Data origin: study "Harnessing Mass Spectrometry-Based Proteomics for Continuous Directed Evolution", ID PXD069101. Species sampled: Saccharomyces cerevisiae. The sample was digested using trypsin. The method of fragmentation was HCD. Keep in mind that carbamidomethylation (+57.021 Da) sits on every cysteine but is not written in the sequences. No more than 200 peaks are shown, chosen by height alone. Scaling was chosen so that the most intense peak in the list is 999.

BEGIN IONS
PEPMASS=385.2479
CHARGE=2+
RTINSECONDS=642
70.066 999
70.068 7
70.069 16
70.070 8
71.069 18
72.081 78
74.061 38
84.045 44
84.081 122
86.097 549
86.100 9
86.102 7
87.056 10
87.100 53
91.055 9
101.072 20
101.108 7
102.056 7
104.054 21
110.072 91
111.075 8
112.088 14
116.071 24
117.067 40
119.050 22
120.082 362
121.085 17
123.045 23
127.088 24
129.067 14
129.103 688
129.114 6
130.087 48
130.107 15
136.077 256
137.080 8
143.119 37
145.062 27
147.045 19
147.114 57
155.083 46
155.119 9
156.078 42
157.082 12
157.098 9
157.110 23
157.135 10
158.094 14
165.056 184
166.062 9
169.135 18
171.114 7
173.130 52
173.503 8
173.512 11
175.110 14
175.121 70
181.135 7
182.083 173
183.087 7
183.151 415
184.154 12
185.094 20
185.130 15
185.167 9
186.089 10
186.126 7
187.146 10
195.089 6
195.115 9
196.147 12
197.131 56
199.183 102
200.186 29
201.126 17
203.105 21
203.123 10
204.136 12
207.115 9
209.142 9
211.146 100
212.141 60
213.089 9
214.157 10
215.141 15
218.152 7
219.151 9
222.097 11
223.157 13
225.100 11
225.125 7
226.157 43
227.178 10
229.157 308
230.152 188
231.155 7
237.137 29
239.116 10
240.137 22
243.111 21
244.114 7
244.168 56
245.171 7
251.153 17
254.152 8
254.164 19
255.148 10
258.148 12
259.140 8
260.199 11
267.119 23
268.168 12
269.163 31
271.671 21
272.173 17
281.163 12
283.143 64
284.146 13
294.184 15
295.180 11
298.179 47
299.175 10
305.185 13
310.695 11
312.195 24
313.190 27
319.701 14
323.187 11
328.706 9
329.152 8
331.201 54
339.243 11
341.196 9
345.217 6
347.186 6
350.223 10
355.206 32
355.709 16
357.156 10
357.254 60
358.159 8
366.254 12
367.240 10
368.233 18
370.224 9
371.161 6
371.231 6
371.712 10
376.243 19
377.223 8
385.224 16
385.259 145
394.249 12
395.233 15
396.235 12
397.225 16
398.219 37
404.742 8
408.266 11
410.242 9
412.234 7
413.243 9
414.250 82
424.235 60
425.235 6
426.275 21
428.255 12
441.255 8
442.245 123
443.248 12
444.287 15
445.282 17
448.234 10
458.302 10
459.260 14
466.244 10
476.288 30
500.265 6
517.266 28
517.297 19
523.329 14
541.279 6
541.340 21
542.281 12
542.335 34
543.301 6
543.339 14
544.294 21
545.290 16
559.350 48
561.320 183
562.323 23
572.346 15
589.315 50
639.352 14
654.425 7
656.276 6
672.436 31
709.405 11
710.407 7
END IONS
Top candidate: PLTTKPL [favoured, 65%]; else anything else [outside chance, 35%]
Neutral mass: 768.481 Da
Marked peaks: 70.066 immonium P, 74.061 immonium T, 84.081 immonium K-NH3, 86.097 immonium L/I, 101.108 immonium K, 183.151 a2, 184.154 a2 iso1, 211.146 b2, 229.157 y2, 294.184 b3-H2O, 310.695 b6-H2O++, 312.195 b3, 313.190 int. TTK-H2O, 319.701 b6++, 331.201 int. TTK, 339.243 y3-H2O, 357.254 y3, 376.243 precursor-H2O++, 395.233 b4-H2O, 413.243 b4, 428.255 int. TTKP, 444.287 int. LTTK, 458.302 y4, 523.329 b5-H2O, 541.340 b5, 559.350 y5, 654.425 y6-H2O, 672.436 y6